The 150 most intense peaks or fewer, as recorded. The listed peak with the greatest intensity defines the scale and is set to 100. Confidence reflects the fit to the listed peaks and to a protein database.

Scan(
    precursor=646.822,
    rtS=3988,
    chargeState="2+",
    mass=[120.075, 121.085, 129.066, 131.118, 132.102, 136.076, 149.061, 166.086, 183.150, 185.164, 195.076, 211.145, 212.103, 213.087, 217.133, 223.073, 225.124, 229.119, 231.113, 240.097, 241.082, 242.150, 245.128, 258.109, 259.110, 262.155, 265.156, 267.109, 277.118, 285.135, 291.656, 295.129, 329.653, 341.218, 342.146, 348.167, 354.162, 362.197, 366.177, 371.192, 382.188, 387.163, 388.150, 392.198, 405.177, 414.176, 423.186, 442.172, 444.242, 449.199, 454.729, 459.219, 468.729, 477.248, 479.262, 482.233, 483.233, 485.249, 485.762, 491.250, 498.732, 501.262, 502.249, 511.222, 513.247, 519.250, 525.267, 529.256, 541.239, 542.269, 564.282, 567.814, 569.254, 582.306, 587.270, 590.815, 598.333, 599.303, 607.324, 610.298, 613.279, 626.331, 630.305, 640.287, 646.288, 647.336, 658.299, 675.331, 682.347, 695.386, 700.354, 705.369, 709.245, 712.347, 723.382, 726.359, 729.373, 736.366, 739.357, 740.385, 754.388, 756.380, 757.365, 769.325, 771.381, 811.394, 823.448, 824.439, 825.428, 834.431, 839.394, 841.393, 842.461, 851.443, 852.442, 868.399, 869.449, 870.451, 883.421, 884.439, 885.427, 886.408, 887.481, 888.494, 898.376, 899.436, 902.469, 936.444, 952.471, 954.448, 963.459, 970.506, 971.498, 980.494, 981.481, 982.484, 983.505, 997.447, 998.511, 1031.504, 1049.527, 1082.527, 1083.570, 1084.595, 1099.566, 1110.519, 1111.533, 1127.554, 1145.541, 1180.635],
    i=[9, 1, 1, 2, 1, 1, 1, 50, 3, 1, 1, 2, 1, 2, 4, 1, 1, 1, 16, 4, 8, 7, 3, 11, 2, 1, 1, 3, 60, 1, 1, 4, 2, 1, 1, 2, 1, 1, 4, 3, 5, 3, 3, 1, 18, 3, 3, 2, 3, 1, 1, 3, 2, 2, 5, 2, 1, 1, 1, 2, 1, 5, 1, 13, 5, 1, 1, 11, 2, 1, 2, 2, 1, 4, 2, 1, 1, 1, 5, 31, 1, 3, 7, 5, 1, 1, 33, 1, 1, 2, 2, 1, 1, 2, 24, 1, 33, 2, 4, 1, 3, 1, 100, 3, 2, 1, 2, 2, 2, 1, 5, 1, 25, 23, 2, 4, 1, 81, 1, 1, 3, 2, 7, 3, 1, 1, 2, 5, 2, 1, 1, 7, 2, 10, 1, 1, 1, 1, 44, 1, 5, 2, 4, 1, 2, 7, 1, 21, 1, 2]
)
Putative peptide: FPFHEVIQEF
Estimated probability: 0.98
Modifications: none; Elemental formula: C64H85N13O16; Monoisotopic mass: 1291.6237 Da; Cleavages seen: 8 of 9; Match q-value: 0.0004; From protein: Flap endonuclease GEN homolog 1 (GEN1, Q17RS7); Location: 326-335; Protein's organism: Homo sapiens; Neutral mass: 1291.629 Da
Fragment ions: 757.365 [b6]; 870.451 [b7]; 277.118 [y2-H2O]; 166.086 [y1]; 998.511 [b8]; 729.373 [a6]; 658.299 [b5]; 610.298 [int. PFHEV]; 842.461 [a7]; 723.382 [int. PFHEVI]; 1127.554 [b9]; 405.177 [y3-H2O]; 258.109 [int. QE]; 529.256 [b4]; 980.494 [b8-H2O]; 242.150 [int. IQ]; 630.305 [a5]; 1110.519 [b9-NH3]; 382.188 [int. PFH]; 513.247 [int. FHEV]; 479.262 [int. HEVI]; 501.262 [a4]; 640.287 [b5-H2O]; 240.097 [int. QE-H2O]; 366.177 [int. HEV]; 217.133 [a2]; 739.357 [b6-H2O]; 295.129 [y2]; 267.109 [int. HE]; 371.192 [int. IQE]; 423.186 [y3]; 414.176 [int. FHE]; 245.128 [b2]; 564.282 [b9^2]; 491.250 [b8-NH3^2]; 348.167 [int. HEV-H2O]; 259.110 [int. QE M+1]; 329.653 [b5^2]; 285.135 [int. FH]; 392.198 [b3]; 341.218 [int. VIQ]; 981.481 [b8-NH3]; 982.484 [b8-NH3 M+1]; 519.250 [y4-NH3]; 229.119 [int. EV]

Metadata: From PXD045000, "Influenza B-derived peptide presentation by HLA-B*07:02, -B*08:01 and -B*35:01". Species sampled: Homo sapiens. Recorded for this sample: strain: C1R.B*35:01; material: B-lymphoblastoid cells; genotype: transfected with HLA-B*35:01; treatment: uninfected; extract: HLA class I peptides immunopurified with W6/32 antibody; fraction: pool 6. Digestion: none; peptides measured without protease treatment. The experiment used Q Exactive as its mass spectrometer.